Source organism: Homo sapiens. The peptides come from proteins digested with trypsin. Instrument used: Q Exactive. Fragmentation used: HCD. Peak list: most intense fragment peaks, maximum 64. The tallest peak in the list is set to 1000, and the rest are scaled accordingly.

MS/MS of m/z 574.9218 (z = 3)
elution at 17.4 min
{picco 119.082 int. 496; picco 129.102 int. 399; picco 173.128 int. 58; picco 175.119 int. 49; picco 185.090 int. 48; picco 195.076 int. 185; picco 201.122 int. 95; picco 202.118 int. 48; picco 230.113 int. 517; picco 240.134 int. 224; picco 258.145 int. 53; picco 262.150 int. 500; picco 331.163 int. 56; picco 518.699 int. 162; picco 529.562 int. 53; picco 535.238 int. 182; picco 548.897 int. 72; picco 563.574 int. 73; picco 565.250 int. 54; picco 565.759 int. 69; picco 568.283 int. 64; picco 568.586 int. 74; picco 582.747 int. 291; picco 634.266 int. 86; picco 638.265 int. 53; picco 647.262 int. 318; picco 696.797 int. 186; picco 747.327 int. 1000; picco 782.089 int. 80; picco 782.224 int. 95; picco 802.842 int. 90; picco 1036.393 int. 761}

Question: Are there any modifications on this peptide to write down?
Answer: Yes. Mods: carbamidomethylation on C8 and carbamidomethylation on C10.

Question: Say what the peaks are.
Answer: y1 +R = 175.12 | y2 +S = 262.15 | y8 = 1036.39 | y8++ = 518.70 | y9++ +K = 582.75 | y11++ +VE = 696.80 | y12++ +T = 747.33 | b2 +TQ = 230.11 | b3 +T = 331.16 | y10-H2O++ = 638.27 | y13-NH3++ = 802.84 | a2 = 202.12 | internal TV-CO = 173.13 | internal TV = 201.12 | internal EK-H2O = 240.13 | internal EK = 258.15

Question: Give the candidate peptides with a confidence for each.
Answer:
#1 TQTVEKPC[+57.0215]NC[+57.0215]QDSR (firm, 99%)